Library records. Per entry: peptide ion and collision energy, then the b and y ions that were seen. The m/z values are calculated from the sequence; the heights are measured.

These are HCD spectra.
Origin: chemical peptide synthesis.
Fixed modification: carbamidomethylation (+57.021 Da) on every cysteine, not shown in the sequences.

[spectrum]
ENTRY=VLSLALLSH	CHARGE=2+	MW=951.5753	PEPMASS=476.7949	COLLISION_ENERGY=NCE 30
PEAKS
> 213.1598=75 "b2"
> 243.1088=24 "y2"
> 370.7187=5 "y7²⁺"
> 427.2607=2 "y8²⁺"
> 540.3140=2 "y5"
> 653.3981=2 "y6"
> 740.4301=100 "y7"
> 853.5142=14 "y8"

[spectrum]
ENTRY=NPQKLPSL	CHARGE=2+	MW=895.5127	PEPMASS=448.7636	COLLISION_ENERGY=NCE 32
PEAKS
> 132.1019=60 "y1"
> 212.1030=6 "b2"
> 219.1339=39 "y2"
> 316.1867=96 "y3"
> 339.7003=1 "b6²⁺"
> 340.1616=10 "b3"
> 391.7422=100 "y7²⁺"
> 429.2708=16 "y4"
> 468.2565=3 "b4"
> 557.3657=30 "y5"
> 581.3406=21 "b5"
> 678.3933=2 "b6"
> 685.4243=15 "y6"
> 765.4254=3 "b7"
> 782.4771=3 "y7"

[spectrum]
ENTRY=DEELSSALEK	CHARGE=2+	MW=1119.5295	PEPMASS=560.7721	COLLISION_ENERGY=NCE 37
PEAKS
> 147.1128=21 "y1"
> 245.0768=100 "b2"
> 276.1554=26 "y2"
> 374.1194=29 "b3"
> 389.2395=23 "y3"
> 460.2766=13 "y4"
> 547.3086=23 "y5"
> 634.3406=67 "y6"
> 747.4247=32 "y7"
> 876.4673=22 "y8"

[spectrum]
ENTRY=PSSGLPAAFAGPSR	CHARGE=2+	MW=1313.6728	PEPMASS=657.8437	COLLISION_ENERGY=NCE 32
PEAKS
> 185.0921=6 "b2"
> 272.1241=3 "b3"
> 329.1456=13 "b4"
> 359.2037=1 "y3"
> 416.2252=3 "y4"
> 437.2325=5 "y9²⁺"
> 442.2296=9 "b5"
> 487.2623=3 "y5"
> 634.3307=4 "y6"
> 705.3679=5 "y7"
> 776.4050=5 "y8"
> 873.4577=100 "y9"
> 986.5418=3 "y10"
> 1043.5632=6 "y11"
> 1130.5953=13 "y12"
> 1217.6273=11 "y13"

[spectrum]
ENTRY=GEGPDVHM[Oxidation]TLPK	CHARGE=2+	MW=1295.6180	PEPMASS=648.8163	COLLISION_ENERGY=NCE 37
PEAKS
> 147.1128=17 "y1"
> 187.0713=16 "b2"
> 244.0928=5 "b3"
> 244.1656=100 "y2"
> 357.2496=5 "y3"
> 371.6995=2 "y6²⁺"
> 421.2336=6 "y7²⁺"
> 456.1725=2 "b5"
> 458.2973=5 "y4"
> 527.2735=9 "y9²⁺"
> 555.2409=2 "b6"
> 555.7842=12 "y10²⁺"
> 605.3327=8 "y5"
> 692.2998=6 "b7"
> 742.3916=16 "y6"
> 841.4600=4 "y7"
> 940.3829=3 "b9"
> 956.4870=4 "y8"
> 1053.4669=5 "b10"
> 1110.5612=2 "y10"

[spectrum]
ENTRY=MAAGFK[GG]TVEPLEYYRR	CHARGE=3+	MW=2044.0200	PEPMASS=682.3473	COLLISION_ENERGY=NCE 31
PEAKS
> 175.1190=10 "y1"
> 203.0849=34 "b2"
> 274.1220=12 "b3"
> 329.1770=4 "y4²⁺"
> 331.1435=3 "b4"
> 478.2119=2 "b5"
> 498.7667=28 "y7²⁺"
> 563.2880=11 "y8²⁺"
> 612.8222=21 "y9²⁺"
> 657.3467=5 "y4"
> 663.3461=87 "y10²⁺"
> 720.3497=2 "b6"
> 784.4150=71 "y11²⁺"
> 786.3893=2 "y5"
> 857.9492=32 "y12²⁺"
> 886.4600=99 "y13²⁺"
> 921.9785=100 "y14²⁺"
> 957.4971=52 "y15²⁺"
> 996.5261=7 "y7"

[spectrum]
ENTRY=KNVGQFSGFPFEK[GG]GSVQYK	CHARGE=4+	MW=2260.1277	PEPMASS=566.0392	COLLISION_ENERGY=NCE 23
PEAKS
> 147.1128=3 "y1"
> 243.1452=1 "b2"
> 264.1505=3 "b5²⁺"
> 310.1761=3 "y2"
> 337.6847=2 "b6²⁺"
> 342.2136=3 "b3"
> 381.2007=9 "b7²⁺"
> 399.2350=2 "b4"
> 409.7114=2 "b8²⁺"
> 432.8909=10 "y10³⁺"
> 438.2347=3 "y3"
> 462.2509=5 "y7²⁺"
> 481.9138=2 "y11³⁺"
> 483.2456=4 "b9²⁺"
> 527.2936=28 "b5"
> 529.9316=2 "y13³⁺"
> 537.3031=4 "y4"
> 578.9544=4 "y14³⁺"
> 600.3064=3 "y9²⁺"
> 624.3351=10 "y5"
> 648.8328=100 "y10²⁺"
> 674.3621=17 "b6"
> 681.3566=9 "y6"
> 722.3670=11 "y11²⁺"
> 750.8777=40 "y12²⁺"
> 761.3940=3 "b7"
> 794.3937=30 "y13²⁺"
> 818.4155=14 "b8"
> 867.9279=10 "y14²⁺"
> 923.4945=2 "y7"
> 965.4839=6 "b9"
> 1199.6055=1 "y9"